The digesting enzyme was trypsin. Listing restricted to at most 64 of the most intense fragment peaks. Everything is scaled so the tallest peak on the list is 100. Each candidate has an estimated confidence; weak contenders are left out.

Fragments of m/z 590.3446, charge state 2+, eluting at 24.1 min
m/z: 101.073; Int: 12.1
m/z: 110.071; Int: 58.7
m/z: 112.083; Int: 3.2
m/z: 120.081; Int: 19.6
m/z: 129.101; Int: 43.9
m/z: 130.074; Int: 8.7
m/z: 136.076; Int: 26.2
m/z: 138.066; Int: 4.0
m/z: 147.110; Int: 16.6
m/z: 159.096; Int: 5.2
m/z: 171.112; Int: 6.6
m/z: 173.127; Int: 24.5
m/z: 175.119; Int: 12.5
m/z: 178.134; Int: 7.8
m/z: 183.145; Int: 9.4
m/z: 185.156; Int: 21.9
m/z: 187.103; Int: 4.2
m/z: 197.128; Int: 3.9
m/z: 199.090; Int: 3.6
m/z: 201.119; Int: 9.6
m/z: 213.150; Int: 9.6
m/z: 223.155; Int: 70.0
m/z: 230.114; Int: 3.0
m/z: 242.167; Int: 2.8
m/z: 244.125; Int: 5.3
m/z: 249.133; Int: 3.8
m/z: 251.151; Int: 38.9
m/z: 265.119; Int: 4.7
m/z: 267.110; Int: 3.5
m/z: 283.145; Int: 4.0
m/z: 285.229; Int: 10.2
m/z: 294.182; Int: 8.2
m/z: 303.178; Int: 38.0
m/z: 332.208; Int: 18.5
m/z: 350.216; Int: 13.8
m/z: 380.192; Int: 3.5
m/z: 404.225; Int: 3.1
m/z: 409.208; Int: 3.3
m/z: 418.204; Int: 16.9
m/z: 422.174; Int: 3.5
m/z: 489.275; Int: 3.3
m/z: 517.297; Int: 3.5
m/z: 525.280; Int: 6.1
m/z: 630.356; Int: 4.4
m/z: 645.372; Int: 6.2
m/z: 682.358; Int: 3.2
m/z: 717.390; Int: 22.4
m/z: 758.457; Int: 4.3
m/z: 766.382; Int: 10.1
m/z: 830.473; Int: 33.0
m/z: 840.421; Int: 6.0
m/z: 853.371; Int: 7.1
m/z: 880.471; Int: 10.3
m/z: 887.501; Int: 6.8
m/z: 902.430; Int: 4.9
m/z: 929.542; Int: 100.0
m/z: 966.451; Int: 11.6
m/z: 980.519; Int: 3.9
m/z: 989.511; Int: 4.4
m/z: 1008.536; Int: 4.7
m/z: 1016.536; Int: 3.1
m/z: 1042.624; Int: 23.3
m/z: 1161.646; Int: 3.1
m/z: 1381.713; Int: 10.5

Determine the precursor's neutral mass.
1178.675 Da. Working: subtract the proton mass 1.00728 from the m/z, then multiply by 2.

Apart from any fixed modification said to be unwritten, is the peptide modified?
Reportable modification: yes; deamidation on N8.

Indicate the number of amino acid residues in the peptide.
11 residues.

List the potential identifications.
#1 HIVISLVN[+0.9840]GAR: confident

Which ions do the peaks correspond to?
175.119 y1+
303.178 y3+
418.204 y4+
630.356 y6+
717.390 y7+
830.473 y8+
929.542 y9+
1042.624 y10+
251.151 b2+
350.216 b3+
223.155 a2+
110.071 imm(H)

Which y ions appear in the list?
y1, y3, y4, y6, y7, y8, y9 and y10.

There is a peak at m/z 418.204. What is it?
That's y4+ at m/z 418.204, in other words the last 4 residues (NGAR), charge 1+.

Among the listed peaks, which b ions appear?
b2 and b3.

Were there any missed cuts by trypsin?
Missed cleavages: none.